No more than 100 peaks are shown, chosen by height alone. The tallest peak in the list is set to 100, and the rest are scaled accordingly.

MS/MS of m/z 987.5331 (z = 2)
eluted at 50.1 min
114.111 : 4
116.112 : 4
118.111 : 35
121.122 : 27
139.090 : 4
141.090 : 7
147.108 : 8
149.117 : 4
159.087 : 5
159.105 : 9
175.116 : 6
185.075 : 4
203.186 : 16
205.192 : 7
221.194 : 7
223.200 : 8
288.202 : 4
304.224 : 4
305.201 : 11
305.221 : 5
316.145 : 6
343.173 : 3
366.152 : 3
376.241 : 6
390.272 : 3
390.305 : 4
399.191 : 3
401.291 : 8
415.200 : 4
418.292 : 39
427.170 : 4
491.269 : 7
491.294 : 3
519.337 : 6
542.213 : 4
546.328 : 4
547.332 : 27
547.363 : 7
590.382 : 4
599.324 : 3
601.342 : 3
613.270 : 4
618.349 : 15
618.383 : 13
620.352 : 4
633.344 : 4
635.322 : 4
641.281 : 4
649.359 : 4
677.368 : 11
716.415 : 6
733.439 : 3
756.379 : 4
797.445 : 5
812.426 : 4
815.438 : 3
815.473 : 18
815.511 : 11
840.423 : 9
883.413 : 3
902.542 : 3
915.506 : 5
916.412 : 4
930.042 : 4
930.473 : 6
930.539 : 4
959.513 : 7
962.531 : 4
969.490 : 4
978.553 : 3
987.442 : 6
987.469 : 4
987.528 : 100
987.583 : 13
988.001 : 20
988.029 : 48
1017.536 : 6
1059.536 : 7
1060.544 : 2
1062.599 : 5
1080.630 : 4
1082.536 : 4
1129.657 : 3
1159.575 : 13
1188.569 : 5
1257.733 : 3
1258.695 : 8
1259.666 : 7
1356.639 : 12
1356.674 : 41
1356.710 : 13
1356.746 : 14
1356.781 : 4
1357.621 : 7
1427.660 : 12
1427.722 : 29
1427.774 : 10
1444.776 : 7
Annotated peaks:
mz,ion
114.111,reporter
116.112,reporter
118.111,reporter
121.122,reporter
175.116,y1+
288.202,y2+
390.305,a1+
401.291,y3+
418.292,b1+
519.337,a2+
547.332,b2+
590.382,a3+
618.383,b3+
716.415,y5+
815.473,y6+
915.506,b6+
987.528,prec++
988.029,prec++ isotope
1059.536,y8+
1060.544,y8+ isotope
1159.575,b8+
1188.569,y9+
1356.674,y11+
1427.722,y12+
Top candidate: [+304.2054]-LEAPAEEDVWEILR
P(correct): 99%
Modifications: an iTRAQ 8-plex tag on the N-terminus
Elemental formula: C82[13C]7H140N21[15N]O28
Monoisotopic mass: 1973.0413 Da
Bond coverage: 10 of 13
Taxon: Felis catus
Stretches of unproven order: P4-A5, E7-D8, W10-E11

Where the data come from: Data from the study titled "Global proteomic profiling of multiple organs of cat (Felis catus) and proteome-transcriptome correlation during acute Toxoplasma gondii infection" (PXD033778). Sample source (organism): Felis catus. Experimental condition: time: 7 days post-infection. Proteolytic enzyme: trypsin. The peptides were measured on TripleTOF 5600.